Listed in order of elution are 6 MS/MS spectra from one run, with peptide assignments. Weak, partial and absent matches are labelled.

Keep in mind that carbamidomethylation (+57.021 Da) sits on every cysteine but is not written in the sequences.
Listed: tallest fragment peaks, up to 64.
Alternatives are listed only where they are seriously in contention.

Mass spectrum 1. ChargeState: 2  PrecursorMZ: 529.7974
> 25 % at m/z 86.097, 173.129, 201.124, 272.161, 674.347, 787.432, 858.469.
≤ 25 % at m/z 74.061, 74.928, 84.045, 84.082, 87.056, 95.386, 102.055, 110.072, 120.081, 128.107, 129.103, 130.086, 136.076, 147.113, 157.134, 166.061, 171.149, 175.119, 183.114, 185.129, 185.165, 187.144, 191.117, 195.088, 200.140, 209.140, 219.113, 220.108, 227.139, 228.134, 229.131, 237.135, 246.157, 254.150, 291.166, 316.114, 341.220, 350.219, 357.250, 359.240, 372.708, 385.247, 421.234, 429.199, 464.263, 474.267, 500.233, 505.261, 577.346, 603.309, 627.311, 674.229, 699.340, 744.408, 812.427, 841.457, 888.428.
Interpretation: SLAIGAPTGSGK
Probability: 75%
Annotation:
147.11: y1
291.17: y3
674.35: y8
787.43: y9
858.47: y10
201.12: b2
272.16: b3
385.25: b4
129.10: y1-H2O
130.09: y1-NH3
183.11: b2-H2O
254.15: b3-H2O
173.13: a2
357.25: a4
157.13: int. LA-CO
185.13: int. LA
74.06: immonium T
84.08: immonium K-NH3
86.10: immonium L/I

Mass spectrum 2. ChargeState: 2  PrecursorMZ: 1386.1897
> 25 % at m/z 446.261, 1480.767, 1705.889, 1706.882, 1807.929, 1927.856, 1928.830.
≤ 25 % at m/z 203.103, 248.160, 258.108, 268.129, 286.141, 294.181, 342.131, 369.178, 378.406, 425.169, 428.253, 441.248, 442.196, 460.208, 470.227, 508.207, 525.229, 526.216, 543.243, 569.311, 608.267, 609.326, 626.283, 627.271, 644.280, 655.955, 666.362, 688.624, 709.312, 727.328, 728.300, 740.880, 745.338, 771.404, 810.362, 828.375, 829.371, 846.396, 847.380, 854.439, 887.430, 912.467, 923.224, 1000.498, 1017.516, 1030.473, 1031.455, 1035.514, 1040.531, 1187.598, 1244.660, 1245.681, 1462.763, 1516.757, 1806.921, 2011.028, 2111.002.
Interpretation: QETTTTTTTTPQPPVFQTTTYPTTK
Probability: 90%
Annotation:
248.16: y2
446.26: y4
609.33: y5
912.47: y8
1040.53: y9
1187.60: y10
1480.77: y13
740.88: y13²⁺
1705.89: y15
1806.92: y16
258.11: b2
460.21: b4
428.25: y4-H2O
1462.76: y13-H2O
342.13: b3-NH3
442.20: b4-H2O
543.24: b5-H2O
644.28: b6-H2O
745.34: b7-H2O
846.40: b8-H2O
847.38: b8-NH3
294.18: int. PPV
441.25: int. PPVF
569.31: int. PPVFQ
666.36: int. PQPPVF
1706.88: y15 M+1

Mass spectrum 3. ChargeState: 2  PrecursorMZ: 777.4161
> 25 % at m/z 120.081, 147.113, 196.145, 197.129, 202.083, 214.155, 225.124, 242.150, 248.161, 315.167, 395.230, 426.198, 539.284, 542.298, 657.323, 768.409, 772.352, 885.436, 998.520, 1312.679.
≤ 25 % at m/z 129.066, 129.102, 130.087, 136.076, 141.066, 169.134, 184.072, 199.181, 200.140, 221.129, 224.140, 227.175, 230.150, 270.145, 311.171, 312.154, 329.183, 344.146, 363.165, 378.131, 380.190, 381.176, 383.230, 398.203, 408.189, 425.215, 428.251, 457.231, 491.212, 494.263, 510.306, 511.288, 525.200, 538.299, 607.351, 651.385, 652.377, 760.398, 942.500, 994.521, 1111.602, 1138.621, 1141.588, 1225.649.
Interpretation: QLSNLLLDDFFTK
Probability: 99%
Annotation:
147.11: y1
248.16: y2
395.23: y3
542.30: y4
657.32: y5
772.35: y6
885.44: y7
998.52: y8
1111.60: y9
1225.65: y10
1312.68: y11
242.15: b2
329.18: b3
129.10: y1-H2O
130.09: y1-NH3
230.15: y2-H2O
224.14: b2-H2O
225.12: b2-NH3
311.17: b3-H2O
312.15: b3-NH3
425.22: b4-H2O
426.20: b4-NH3
538.30: b5-H2O
539.28: b5-NH3
651.39: b6-H2O
994.52: b9-H2O
1141.59: b10-H2O
214.16: a2
768.41: p-H2O²⁺
184.07: int. SN-H2O
199.18: int. LL-CO
202.08: int. SN
227.18: int. LL
315.17: int. LSN
344.15: int. LDD
378.13: int. DDF
428.25: int. LSNL
457.23: int. LLDD
491.21: int. LDDF
525.20: int. DDFF
120.08: immonium F

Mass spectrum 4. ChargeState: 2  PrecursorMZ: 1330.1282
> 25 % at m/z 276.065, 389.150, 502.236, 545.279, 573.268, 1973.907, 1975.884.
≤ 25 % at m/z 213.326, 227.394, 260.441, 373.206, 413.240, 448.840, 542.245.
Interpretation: CDLIAIPDFSMGAMENWGLVTYR
Probability: 60%
Annotation:
1973.91: y17
276.07: b2
389.15: b3
502.24: b4
573.27: b5
545.28: a5
413.24: int. DLIA

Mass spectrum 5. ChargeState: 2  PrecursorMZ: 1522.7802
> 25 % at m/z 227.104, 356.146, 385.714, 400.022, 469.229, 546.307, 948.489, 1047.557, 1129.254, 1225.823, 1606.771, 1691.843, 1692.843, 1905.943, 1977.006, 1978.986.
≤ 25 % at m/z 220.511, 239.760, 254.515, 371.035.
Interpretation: VTTPEEIAQVATISANGDTVVGNLISDAMK
Probability: 60%
Annotation:
948.49: y9
1047.56: y10
1691.84: y17
1977.01: y20
356.15: int. PEE
469.23: int. PEEI
1692.84: y17 M+1

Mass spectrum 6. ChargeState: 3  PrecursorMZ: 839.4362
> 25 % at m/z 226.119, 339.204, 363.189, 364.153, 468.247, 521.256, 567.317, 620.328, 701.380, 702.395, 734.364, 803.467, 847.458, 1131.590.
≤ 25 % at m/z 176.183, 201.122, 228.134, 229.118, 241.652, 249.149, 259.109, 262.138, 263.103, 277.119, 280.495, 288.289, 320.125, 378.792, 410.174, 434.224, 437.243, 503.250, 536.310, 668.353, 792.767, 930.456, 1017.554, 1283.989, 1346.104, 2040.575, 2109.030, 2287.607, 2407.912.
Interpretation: GVPQIEVTFDIDANGILNVSATDK
Probability: 90%
Annotation:
262.14: y2
363.19: y3
434.22: y4
521.26: y5
620.33: y6
734.36: y7
847.46: y8
1017.55: y10
1131.59: y11
503.25: y5-H2O
339.20: int. PQI
364.15: int. TFD
468.25: int. PQIE
567.32: int. PQIEV

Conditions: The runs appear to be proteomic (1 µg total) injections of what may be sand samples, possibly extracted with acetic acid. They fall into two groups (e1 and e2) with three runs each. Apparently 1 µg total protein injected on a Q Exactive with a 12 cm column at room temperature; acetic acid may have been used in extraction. Enzymatic digestion was performed using trypsin. The method of fragmentation was HCD.